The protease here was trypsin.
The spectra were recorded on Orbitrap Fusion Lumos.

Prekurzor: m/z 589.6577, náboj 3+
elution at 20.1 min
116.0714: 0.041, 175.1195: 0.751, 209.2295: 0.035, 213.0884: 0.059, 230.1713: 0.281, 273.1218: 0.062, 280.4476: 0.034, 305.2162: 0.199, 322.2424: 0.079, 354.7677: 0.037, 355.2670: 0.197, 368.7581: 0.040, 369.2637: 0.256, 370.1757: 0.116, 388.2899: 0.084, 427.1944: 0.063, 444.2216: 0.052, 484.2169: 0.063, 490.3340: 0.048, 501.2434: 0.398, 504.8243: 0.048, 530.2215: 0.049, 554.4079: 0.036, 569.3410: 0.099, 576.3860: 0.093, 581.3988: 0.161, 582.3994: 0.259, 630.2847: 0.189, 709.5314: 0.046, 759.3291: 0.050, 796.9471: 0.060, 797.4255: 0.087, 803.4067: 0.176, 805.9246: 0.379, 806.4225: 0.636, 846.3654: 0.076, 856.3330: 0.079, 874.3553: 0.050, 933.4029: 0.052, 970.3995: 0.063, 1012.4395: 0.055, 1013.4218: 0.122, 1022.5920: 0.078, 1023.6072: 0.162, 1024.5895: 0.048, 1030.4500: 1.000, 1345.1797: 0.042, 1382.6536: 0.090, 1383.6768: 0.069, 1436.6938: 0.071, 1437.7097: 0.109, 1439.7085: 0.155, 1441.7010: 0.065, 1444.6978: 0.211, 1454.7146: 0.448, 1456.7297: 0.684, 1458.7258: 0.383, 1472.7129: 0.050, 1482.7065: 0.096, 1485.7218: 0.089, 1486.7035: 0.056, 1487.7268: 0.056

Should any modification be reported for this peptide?
Yes (a TMTpro tag on the N-terminus and a TMTpro tag on K1).

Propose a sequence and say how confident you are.
(tmtpro)-K(tmtpro)PSSEEGGPDR (prob. 0.99)

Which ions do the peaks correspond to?
y1	175.12
y2-NH3	273.12
whole tag	305.22
b1(2+)	369.26
y3-NH3	370.18
y4-NH3	427.19
y4	444.22
y5-NH3	484.22
y5	501.24
b4(2+)	504.82
b5(2+)	569.34
y6	630.28
a1	709.53
y7	759.33
y8	846.37
y9	933.40
y10-H2O	1012.44
y10-NH3	1013.42
y10	1030.45

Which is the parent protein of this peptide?
Regulating synaptic membrane exocytosis protein 1 (Rims1, Q99NE5), residues 93 to 103 (shared; other genes: 1).

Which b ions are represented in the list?
b1, b4 and b5.